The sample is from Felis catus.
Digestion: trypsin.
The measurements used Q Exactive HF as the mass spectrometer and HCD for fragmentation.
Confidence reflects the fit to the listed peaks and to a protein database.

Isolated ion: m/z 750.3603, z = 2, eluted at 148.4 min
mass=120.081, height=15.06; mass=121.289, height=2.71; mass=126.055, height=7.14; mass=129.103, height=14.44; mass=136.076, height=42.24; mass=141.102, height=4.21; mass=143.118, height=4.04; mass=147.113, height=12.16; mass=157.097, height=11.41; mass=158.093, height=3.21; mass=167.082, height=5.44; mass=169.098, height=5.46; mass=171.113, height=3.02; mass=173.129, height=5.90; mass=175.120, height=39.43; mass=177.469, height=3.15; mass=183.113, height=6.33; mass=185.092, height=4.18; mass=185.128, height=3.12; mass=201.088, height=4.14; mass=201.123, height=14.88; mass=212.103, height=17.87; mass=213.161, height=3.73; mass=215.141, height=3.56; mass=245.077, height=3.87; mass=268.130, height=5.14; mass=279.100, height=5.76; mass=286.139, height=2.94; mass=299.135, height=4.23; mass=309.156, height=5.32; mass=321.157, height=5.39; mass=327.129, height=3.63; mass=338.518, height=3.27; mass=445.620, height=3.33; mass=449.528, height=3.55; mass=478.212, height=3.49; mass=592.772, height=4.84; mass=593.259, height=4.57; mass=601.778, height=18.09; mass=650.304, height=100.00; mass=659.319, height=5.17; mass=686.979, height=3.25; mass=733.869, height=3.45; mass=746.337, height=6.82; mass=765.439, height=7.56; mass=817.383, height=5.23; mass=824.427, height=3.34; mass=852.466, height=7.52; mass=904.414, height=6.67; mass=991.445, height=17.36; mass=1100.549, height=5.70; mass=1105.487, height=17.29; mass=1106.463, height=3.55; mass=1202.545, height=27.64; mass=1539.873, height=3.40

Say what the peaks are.
y(1) = 175.120, y(5) = 659.319, y(6) = 746.337, y(7) = 817.383, y(8) = 904.414, y(9) = 991.445, y(10) = 1105.487, y(11) = 1202.545, y(11)^2 = 601.778, y(12)^2 = 650.304, b(2) = 201.123, y(1)-NH3 = 158.093, y(2)-NH3 = 321.157, y(11)-H2O^2 = 592.772, y(11)-NH3^2 = 593.259, b(2)-H2O = 183.113, a(2) = 173.129, SP-CO internal = 157.097, SP-H2O internal = 167.082, SP internal = 185.092, PN internal = 212.103, PNS internal = 299.135, PPN internal = 309.156, F immonium = 120.081, Y immonium = 136.076

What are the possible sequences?
* LSPPNSSASSFSYR, probability 0.99

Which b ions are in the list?
b2.

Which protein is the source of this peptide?
LEM domain-containing protein (EMD, A0ABI7VTM4), residues 48 to 61.

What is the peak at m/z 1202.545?
m/z 1202.545 = y(11); the last 11 residues (PNSSASSFSYR), charge 1+.